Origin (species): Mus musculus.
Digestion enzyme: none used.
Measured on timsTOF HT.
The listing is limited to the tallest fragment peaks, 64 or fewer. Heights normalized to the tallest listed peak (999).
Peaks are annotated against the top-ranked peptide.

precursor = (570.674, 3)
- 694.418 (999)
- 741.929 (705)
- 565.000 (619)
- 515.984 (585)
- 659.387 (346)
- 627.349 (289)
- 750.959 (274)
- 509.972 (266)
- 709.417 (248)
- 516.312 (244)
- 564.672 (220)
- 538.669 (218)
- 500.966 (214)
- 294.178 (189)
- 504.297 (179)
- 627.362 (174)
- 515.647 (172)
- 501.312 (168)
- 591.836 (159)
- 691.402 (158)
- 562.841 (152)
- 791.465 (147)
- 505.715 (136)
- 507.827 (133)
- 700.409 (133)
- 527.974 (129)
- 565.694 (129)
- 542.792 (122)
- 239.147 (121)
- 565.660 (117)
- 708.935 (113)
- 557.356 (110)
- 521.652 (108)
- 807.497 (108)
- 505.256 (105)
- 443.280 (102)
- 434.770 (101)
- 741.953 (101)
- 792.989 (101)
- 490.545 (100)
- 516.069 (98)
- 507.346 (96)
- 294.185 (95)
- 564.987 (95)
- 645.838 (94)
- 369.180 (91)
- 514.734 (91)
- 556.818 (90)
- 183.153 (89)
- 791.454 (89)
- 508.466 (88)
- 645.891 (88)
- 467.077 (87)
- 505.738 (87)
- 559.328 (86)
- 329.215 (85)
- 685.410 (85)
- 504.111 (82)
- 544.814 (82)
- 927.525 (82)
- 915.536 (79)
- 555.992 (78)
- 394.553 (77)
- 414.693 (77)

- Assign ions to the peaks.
  294.178 is y2, 329.215 is b3, 434.770 is b9-17^2, 443.280 is b9^2, 527.974 is y14^3, 562.841 is b11-17^2, 564.672 is p-18^3, 565.000 is p-17^3, 591.836 is y10^2, 627.349 is y11^2, 691.402 is y12^2, 700.409 is b13-17^2, 741.929 is y13^2, 791.454 is y14^2

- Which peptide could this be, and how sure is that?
  KVTKAAGTKKQFQKF
Confidence: very high, 99%